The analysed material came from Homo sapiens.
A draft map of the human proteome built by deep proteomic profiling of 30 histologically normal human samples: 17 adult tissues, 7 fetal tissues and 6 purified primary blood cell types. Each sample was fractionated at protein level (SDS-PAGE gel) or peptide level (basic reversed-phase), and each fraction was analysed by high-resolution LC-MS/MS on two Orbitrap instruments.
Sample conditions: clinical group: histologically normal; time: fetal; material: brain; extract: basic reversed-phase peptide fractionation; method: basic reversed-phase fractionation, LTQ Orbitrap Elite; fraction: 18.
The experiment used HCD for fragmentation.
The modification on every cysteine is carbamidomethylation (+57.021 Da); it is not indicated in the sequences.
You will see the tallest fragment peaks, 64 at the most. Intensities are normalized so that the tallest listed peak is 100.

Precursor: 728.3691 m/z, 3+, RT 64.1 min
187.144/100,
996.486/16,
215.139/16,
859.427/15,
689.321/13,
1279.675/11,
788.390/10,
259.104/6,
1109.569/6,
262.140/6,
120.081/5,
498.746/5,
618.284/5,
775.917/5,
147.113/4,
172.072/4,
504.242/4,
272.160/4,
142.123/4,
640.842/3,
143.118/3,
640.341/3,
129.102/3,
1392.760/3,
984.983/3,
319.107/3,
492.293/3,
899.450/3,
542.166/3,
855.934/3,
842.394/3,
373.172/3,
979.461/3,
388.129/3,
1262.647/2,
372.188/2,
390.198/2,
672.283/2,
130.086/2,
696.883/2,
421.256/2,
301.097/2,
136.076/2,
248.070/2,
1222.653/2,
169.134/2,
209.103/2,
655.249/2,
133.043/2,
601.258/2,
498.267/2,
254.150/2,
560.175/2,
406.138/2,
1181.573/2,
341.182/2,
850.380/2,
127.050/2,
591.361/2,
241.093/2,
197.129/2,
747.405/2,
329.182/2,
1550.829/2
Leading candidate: TIGNSCGTIGLIHAVANNQDK
ID confidence: firm, 99%
Formula: C90H151N29O32S; Precursor mass error: +2.5 ppm; Share of listed intensity explained: 88%; Bond coverage: 19 of 20; Species: Homo sapiens; Neutral mass: 2182.085 Da; Order taken from the database: T1-I2
Fragment annotation: y1-H2O 129.10, y1-NH3 130.09, imm(C(cam)) 133.04, y1 147.11, GN internal 172.07, a2 187.14, b2-H2O 197.13, HA internal 209.10, b2 215.14, GNS-H2O internal 241.09, SC internal 248.07, b3-H2O 254.15, GNS internal 259.10, y2 262.14, b3 272.16, CGT-H2O internal 301.10, CGT internal 319.11, GTIG internal 329.18, y3-H2O 372.19, y3-NH3 373.17, y3 390.20, SCGT internal 406.14, GLIH internal 421.26, y9^2+ 498.75, y4 504.24, y5-NH3 601.26, y5 618.28, y12^2+ 640.34, y12^2+ M+1 640.84, b7-H2O 672.28, y6 689.32, y13^2+ 696.88, y14^2+ 747.41, y15^2+ 775.92, y7 788.39, y8-NH3 842.39, y16^2+ 855.93, y8 859.43, y17^2+ 899.45, y9-NH3 979.46, y19^2+ 984.98, y9 996.49, y10 1109.57, y11 1222.65, y12-NH3 1262.65, y12 1279.68, y13 1392.76, y15 1550.83